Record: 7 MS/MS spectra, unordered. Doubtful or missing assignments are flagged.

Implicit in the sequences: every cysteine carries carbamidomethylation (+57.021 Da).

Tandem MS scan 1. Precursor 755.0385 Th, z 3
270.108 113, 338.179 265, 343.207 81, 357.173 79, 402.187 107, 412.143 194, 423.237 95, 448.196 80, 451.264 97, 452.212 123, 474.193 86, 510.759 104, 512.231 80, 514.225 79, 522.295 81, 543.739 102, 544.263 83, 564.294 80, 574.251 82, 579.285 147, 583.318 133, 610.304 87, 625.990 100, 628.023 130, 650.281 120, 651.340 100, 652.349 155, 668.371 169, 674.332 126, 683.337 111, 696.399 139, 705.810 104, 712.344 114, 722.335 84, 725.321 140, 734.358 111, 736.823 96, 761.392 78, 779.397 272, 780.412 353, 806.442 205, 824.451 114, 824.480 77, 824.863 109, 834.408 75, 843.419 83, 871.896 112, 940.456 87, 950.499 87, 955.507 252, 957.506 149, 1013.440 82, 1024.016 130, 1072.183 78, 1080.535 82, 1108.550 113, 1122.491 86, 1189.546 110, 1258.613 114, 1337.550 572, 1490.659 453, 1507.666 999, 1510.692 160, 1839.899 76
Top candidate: SIHLAEQPEDSTMQLADHIK
Estimated confidence: secure, 99%
Also possible: -
Elemental formula: C96H155N27O34S | Backbone bonds with an ion: 10 of 19 | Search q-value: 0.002 | Observed mass: 2262.094 Da
Assignments: 338.18 b3 | 451.26 b4 | 522.30 b5 | 583.32 y5 | 651.34 b6 | 696.40 y6 | 761.39 b7-18 | 779.40 b7 | 806.44 y7-18 | 824.45 y7 | 955.51 y8 | 1189.55 b11-18 | 1258.61 y11

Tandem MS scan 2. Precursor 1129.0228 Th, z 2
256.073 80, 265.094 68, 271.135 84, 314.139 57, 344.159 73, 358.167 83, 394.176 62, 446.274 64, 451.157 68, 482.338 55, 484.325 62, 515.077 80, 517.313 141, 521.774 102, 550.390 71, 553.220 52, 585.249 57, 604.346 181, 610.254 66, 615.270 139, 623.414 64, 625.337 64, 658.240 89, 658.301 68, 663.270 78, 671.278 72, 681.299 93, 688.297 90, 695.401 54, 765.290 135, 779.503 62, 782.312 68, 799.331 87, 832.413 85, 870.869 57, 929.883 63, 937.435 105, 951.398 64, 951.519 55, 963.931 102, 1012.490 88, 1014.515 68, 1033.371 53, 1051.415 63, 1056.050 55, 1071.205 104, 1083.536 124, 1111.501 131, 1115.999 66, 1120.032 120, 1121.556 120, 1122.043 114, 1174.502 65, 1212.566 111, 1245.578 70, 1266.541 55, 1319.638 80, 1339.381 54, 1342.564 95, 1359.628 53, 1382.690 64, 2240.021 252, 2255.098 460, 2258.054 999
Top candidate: GDGAANQGQVFEAYNMSALWK
Estimated confidence: probable, 90%
Also possible: -
Elemental formula: C99H145N27O32S | Backbone bonds with an ion: 9 of 20 | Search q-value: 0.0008 | Observed mass: 2256.031 Da
Assignments: 446.27 y3 | 517.31 y4 | 604.35 y5 | 671.28 b8 | 782.31 b9-17 | 799.33 b9 | 832.41 y7-17 | 1012.49 y8 | 1083.54 y9 | 1120.03 precursor-18^2+ | 1174.50 b12 | 1212.57 y10 | 1359.63 y11

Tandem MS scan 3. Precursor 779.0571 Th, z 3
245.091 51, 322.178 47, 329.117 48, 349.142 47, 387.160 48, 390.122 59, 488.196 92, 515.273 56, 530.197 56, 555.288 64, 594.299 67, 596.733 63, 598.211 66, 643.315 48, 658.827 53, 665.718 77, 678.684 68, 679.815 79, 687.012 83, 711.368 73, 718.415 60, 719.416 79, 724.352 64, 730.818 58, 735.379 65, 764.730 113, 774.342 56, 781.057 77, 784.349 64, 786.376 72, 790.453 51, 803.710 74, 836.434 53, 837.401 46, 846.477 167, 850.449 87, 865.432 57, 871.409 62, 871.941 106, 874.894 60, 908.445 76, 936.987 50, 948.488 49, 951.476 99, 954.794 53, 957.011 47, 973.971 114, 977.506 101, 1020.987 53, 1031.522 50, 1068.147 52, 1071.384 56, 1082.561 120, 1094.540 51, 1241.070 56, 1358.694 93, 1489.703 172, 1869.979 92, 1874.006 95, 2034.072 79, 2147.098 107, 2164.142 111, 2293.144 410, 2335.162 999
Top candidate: MGAYGLAHK[+43.0058]EEKMGAMVVELK
Estimated confidence: outside chance, 20%
Also possible: MGAYGLAHKEEK[+43.0058]MGAMVVELK, outside chance, 20%; something else, uncertain, 60%
Same sequence; the site is what is uncertain.
Observed mass: 2334.149 Da
Assignments under the best match: 718.42 y6 | 735.38 y20^3+ | 836.43 y14^2+ | 846.48 y8 | 871.94 y15^2+ | 874.89 b16^2+ | 948.49 y17-17^2+ | 957.01 y17^2+ | 973.97 b18^2+ | 977.51 y9 | 1489.70 b13 | 2147.10 y19 | 2335.16 precursor

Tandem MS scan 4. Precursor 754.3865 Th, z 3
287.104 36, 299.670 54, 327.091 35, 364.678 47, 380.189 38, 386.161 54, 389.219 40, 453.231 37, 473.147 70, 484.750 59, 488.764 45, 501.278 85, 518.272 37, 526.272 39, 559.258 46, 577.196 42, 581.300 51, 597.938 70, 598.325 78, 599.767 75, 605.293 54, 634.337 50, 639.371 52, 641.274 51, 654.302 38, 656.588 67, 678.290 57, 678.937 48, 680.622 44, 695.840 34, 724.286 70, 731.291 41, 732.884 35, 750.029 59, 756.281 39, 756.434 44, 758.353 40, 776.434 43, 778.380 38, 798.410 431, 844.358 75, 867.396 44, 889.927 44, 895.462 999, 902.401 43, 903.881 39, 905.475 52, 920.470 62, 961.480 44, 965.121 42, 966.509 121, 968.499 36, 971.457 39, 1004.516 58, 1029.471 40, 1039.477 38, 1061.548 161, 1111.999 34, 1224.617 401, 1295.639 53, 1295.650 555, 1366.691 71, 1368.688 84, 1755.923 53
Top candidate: LFQHLHEVGYAAPP[+15.9949]SPPQTR
Estimated confidence: favoured, 70%
Also possible: something else, outside chance, 30%
Observed mass: 2260.138 Da
Assignments: 299.67 y5^2+ | 389.22 b3 | 453.23 b7^2+ | 501.28 y4 | 526.27 b4 | 581.30 y5-17 | 598.33 y5 | 639.37 b5 | 776.43 b6 | 798.41 y7 | 895.46 y8 | 905.48 b7 | 920.47 b17-18^2+ | 966.51 y9 | 1004.52 b8 | 1061.55 b9 | 1224.62 b10 | 1295.65 b11 | 1366.69 b12

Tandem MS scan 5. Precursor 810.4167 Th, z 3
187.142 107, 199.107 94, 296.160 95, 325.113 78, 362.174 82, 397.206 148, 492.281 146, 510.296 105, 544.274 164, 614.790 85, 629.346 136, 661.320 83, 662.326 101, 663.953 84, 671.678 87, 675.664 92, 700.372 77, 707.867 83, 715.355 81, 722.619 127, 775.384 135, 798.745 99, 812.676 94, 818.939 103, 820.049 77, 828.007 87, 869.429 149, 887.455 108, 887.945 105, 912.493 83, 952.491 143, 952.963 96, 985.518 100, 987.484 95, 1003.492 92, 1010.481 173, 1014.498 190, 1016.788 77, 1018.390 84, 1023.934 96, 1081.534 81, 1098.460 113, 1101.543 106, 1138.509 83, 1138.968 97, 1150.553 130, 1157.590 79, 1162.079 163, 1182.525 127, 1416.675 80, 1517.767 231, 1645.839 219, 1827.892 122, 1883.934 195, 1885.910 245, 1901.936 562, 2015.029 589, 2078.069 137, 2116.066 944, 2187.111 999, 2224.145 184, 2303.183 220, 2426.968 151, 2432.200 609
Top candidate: ELATLQQQSPEHSLTHPELTVA
Estimated confidence: probable, 85%
Also possible: something else, outside chance, 15%
Elemental formula: C105H169N29O37 | Backbone bonds with an ion: 8 of 21 | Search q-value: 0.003 | Observed mass: 2428.228 Da
Assignments: 296.16 b3-18 | 397.21 b4-18 | 510.30 b5-18 | 629.35 y6 | 887.46 y16^2+ | 912.49 b8 | 1162.08 b21-17^2+ | 1517.77 y14 | 1645.84 y15 | 1883.93 y17-18 | 1901.94 y17 | 2015.03 y18 | 2116.07 y19 | 2187.11 y20

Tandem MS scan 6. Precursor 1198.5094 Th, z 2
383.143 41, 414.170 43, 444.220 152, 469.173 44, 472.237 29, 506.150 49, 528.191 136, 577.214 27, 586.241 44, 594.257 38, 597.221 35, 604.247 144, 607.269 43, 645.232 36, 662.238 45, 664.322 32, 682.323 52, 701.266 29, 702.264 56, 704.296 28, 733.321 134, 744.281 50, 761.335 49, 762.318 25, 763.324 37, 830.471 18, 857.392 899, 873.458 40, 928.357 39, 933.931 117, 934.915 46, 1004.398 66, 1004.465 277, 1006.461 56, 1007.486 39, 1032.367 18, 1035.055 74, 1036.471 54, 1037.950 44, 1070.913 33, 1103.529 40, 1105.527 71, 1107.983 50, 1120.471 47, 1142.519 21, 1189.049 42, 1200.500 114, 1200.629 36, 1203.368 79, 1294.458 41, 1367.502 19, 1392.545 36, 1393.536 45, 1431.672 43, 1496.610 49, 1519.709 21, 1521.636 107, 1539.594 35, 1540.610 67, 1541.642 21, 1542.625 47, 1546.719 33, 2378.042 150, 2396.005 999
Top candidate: GVTCEDVNECEVFPGVCPN[+0.9840]GR
Estimated confidence: probable, 85%
Also possible: something else, outside chance, 15%
Elemental formula: C97H150N28O37S3 | Backbone bonds with an ion: 9 of 20 | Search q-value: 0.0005 | Observed mass: 2395.004 Da
Assignments: 444.22 y4 | 604.25 y5 | 662.24 b6 | 761.34 y13^2+ | 857.39 y8 | 1004.40 b9 | 1004.47 y9 | 1103.53 y10 | 1120.47 y19^2+ | 1392.55 b12 | 1521.64 y13 | 1539.59 b13 | 2396.01 precursor

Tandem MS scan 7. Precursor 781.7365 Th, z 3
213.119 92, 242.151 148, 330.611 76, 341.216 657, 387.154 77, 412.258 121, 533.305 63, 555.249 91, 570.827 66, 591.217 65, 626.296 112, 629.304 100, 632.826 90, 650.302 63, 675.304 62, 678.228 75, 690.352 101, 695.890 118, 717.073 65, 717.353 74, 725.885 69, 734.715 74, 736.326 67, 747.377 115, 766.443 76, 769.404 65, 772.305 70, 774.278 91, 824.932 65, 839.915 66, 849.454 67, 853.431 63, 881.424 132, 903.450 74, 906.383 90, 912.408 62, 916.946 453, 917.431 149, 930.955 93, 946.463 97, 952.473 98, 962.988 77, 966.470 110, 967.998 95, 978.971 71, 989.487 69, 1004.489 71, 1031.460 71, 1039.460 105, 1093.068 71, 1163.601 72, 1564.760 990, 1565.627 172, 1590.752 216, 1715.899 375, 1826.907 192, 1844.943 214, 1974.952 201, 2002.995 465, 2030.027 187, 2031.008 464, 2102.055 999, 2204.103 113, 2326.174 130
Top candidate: AAVAWEAGKPLSIEEIEVAPPK with a potassium ion in place of a proton (+37.956 Da); the site is not settled
Estimated confidence: uncertain, 40%
Also possible: something else, uncertain, 60%
Observed mass: 2342.188 Da
Assignments: 242.15 b3 | 341.22 y3 | 412.26 y4 | 849.45 y16-18^2+ | 916.95 b17^2+ | 966.47 b18^2+ | 1163.60 b12-18 | 1590.75 b15 | 1715.90 y16 | 1826.91 y17-18 | 1844.94 y17 | 2003.00 b19 | 2031.01 y18 | 2102.06 y19

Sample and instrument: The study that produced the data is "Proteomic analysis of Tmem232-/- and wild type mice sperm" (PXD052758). In terms of species, the sample is from Mus musculus. Protease: trypsin. Instrument | timsTOF Pro. Fragment m/z values are singly charged equivalents where a charge could be assigned, and as recorded otherwise.